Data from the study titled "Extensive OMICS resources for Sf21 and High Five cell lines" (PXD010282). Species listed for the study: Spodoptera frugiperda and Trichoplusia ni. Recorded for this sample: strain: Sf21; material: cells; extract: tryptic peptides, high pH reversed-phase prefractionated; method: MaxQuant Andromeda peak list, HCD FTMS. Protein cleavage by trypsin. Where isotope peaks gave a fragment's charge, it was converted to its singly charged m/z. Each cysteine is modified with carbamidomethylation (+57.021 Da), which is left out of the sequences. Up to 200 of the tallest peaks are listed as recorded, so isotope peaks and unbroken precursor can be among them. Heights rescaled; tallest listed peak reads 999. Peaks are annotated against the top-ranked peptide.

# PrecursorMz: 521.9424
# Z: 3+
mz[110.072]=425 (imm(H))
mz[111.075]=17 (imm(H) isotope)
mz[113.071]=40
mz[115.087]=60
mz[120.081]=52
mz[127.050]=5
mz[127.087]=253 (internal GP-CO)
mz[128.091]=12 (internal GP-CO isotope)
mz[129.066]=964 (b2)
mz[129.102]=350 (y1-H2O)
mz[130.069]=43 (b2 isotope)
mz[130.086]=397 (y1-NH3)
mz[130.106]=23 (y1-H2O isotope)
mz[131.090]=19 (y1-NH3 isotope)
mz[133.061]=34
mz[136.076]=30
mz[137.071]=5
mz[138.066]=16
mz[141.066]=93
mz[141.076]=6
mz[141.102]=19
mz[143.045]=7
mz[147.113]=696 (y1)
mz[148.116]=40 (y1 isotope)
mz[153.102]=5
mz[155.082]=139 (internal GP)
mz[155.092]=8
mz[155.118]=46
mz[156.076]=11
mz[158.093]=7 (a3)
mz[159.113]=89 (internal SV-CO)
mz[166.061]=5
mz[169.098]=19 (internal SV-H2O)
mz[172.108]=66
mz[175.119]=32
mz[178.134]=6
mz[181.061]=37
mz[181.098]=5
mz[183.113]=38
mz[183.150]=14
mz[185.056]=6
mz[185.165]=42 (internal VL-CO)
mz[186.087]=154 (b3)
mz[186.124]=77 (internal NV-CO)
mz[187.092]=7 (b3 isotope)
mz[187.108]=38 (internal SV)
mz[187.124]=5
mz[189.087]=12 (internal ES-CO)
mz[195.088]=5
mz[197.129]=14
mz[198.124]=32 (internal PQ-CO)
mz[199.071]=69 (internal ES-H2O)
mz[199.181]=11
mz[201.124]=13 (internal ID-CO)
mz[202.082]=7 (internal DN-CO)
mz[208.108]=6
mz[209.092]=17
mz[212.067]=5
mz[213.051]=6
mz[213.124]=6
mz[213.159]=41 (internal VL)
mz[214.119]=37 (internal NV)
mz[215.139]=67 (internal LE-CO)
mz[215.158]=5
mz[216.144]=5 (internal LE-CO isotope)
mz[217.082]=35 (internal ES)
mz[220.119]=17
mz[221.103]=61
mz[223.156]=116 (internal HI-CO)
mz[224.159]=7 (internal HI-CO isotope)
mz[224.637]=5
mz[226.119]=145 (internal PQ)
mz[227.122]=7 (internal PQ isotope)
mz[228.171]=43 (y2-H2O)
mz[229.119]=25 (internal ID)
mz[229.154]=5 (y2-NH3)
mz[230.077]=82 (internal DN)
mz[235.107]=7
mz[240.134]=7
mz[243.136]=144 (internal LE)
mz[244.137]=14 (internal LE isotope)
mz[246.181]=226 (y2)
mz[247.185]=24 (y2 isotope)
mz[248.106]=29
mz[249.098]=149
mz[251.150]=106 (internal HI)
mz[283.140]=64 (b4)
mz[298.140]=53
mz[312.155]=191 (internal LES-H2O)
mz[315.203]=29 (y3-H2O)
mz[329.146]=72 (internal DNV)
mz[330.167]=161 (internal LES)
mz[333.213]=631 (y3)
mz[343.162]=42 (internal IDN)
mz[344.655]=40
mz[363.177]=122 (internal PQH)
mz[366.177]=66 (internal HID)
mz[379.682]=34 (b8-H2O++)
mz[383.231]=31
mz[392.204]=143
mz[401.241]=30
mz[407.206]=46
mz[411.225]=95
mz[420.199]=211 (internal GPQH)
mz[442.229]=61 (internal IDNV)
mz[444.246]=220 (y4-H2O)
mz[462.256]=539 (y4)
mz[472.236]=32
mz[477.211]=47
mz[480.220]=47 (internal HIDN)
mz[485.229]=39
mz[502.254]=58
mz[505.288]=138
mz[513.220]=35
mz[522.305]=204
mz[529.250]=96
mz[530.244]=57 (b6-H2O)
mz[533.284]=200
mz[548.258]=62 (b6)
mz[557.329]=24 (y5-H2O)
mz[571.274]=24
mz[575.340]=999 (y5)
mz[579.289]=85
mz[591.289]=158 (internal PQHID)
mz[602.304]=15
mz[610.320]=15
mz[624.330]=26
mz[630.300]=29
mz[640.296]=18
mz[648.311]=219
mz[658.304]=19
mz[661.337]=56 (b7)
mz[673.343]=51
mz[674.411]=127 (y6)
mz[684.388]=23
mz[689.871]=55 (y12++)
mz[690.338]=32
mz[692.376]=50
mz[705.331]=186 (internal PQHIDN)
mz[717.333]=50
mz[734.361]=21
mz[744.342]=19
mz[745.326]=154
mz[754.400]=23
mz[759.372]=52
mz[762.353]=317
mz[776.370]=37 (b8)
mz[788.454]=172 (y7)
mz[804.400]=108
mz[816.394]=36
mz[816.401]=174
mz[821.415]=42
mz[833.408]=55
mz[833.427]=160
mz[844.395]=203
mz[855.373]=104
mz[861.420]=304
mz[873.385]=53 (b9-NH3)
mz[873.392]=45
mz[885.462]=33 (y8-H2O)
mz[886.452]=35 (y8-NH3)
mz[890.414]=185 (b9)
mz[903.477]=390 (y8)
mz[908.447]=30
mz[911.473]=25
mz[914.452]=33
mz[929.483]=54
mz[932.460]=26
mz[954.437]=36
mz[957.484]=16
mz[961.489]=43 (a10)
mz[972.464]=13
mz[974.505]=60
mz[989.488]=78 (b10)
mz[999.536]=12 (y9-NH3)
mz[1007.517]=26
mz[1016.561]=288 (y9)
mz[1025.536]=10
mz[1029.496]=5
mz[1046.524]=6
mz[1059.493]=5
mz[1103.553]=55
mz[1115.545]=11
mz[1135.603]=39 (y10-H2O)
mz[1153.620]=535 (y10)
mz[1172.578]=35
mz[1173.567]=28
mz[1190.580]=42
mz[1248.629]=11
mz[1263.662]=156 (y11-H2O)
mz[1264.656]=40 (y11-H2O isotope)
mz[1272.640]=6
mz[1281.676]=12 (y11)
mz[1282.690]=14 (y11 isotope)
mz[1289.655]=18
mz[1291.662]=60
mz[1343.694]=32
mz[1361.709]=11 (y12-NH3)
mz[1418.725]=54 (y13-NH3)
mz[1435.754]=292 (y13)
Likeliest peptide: GAGPQHIDNVLESVK
Confidence: firm
Modifications: none
Chemical formula: C67H110N20O23
Theoretical neutral mass: 1562.8053 Da
Mass error: +0.1 ppm
Share of listed intensity explained: 69%
Cleavages seen: 13 of 14
Order taken from the database: G1-A2